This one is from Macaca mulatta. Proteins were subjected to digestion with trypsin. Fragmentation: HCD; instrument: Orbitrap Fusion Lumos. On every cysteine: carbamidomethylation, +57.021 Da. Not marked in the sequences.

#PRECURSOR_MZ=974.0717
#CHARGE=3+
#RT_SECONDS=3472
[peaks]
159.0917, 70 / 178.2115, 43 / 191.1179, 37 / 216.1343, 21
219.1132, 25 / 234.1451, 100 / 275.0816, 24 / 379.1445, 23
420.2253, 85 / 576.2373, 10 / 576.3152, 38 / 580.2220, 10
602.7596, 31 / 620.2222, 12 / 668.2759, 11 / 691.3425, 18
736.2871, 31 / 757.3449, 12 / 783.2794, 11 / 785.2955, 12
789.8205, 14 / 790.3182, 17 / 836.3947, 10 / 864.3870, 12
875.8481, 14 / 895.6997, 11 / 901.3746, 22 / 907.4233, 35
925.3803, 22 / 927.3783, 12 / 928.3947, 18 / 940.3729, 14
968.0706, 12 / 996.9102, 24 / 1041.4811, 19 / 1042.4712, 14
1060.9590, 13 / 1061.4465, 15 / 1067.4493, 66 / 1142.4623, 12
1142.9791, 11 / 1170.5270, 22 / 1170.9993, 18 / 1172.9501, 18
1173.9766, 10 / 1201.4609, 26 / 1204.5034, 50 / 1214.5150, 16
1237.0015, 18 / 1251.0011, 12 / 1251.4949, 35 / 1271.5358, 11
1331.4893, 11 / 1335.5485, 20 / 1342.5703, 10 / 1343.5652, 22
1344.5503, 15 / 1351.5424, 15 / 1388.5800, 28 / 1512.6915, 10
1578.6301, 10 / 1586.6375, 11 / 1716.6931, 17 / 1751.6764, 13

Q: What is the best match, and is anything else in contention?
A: FACNSGYKIEGDNEMHCSEDGVWSK [near certain]

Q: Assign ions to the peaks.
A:
mz,ion
159.0917,immonium W
191.1179,a2
216.1343,y2-H2O
219.1132,b2
234.1451,y2
275.0816,CN internal
379.1445,b3
420.2253,y3
576.3152,y5
580.2220,b5
602.7596,y10++
620.2222,b6-NH3
668.2759,y11++
691.3425,y6
783.2794,b7-NH3
789.8205,y13++
790.3182,y13++ M+1
875.8481,y15++
901.3746,y23+++
907.4233,y8
927.3783,b16++
928.3947,b8
940.3729,y16++
968.0706,precursor-H2O+++
996.9102,y17++
1041.4811,b9
1060.9590,y18++
1067.4493,y9
1170.5270,b10
1170.9993,y20++
1172.9501,b20++
1201.4609,b21++
1204.5034,y10
1214.5150,y21++
1251.0011,b22++
1271.5358,y22++
1335.5485,y11
1342.5703,b12
1351.5424,y23++
1578.6301,y13
1716.6931,b15